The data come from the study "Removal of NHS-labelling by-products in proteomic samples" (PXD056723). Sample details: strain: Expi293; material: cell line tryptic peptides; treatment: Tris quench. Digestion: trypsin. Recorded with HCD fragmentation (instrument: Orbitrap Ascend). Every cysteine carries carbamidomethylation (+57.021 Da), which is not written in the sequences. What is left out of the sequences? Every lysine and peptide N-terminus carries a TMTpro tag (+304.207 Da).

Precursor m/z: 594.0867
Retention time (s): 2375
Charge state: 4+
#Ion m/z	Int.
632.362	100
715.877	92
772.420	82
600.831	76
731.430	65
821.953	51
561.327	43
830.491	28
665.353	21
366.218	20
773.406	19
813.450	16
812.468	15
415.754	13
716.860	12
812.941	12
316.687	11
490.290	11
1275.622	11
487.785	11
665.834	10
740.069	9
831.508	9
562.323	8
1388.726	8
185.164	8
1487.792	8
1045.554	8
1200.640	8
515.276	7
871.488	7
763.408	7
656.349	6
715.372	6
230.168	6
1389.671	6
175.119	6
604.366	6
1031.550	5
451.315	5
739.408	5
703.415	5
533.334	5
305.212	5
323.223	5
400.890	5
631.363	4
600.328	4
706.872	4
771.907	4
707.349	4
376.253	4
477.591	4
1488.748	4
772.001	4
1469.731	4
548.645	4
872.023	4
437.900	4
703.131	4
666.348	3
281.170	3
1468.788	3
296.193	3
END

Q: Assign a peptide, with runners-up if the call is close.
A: AGGAAVVITEPEHTKER
Conf.: 99%

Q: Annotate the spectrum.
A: 632.36 b5, 715.88 y9++, 772.42 y10++, 600.83 y7++, 731.43 b6, 821.95 y11++, 561.33 b4, 830.49 b7, 665.35 y8++, 813.45 y11-NH3++, 812.94 y11-H2O++, 490.29 b3, 487.79 y5++, 1200.64 y7, 515.28 y10+++, 871.49 y12++, 763.41 y10-H2O++, 656.35 y8-H2O++, 175.12 y1, 604.37 a5, 533.33 a4, 305.21 intact tag, 400.89 y7+++, 706.87 y9-H2O++, 376.25 b1, 477.59 y9+++

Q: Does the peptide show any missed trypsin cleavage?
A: Missed after K15; count 1.

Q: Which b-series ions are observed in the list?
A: b1, b3, b4, b5, b6 and b7.

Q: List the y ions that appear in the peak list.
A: y1, y5, y7, y8, y9, y10, y11 and y12.

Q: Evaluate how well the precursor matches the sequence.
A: m/z (calc) = 594.0900; error = -5.6 ppm.